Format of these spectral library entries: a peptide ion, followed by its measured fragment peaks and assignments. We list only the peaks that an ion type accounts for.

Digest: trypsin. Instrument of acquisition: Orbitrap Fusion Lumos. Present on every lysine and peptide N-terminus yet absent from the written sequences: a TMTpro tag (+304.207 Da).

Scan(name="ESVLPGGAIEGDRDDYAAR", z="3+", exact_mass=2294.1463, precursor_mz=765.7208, peakList=[(175.119,40,"y1"),(212.103,9,"internal PGG"),(229.129,8,"y2-NH3"),(246.156,5,"y2"),(283.139,18,"internal PGGA"),(305.214,6,"cleaved tag"),(317.193,4,"y3"),(396.224,6,"internal PGGAI"),(433.709,34,"y7^2+"),(434.257,21,"b1"),(480.256,100,"y4"),(519.733,29,"y9^2+"),(521.288,27,"b2"),(592.363,11,"a3"),(595.282,34,"y5"),(602.347,6,"b3-H2O"),(620.357,57,"b3"),(693.287,5,"y6-NH3"),(710.308,12,"y6"),(733.441,63,"b4"),(781.862,37,"y15^2+"),(782.363,44,"y15^2+ isotope"),(829.897,5,"y16-NH3^2+"),(838.406,10,"y16^2+"),(838.905,17,"y16^2+ isotope"),(849.386,7,"y7-NH3"),(850.938,9,"b14^2+"),(851.446,12,"b14^2+ isotope"),(866.412,15,"y7"),(887.936,5,"y17^2+"),(888.439,8,"y17^2+ isotope"),(908.454,23,"b15^2+"),(908.956,39,"b15^2+ isotope"),(931.454,23,"y18^2+"),(931.956,39,"y18^2+ isotope"),(989.986,4,"b16^2+"),(1150.475,13,"y10-NH3"),(1263.558,4,"y11-NH3"),(1545.695,32,"y15-NH3"),(1562.720,10,"y15"),(1657.778,5,"y16-H2O"),(1658.782,9,"y16-NH3"),(1659.778,10,"y16-NH3 isotope")])
How sure: almost certain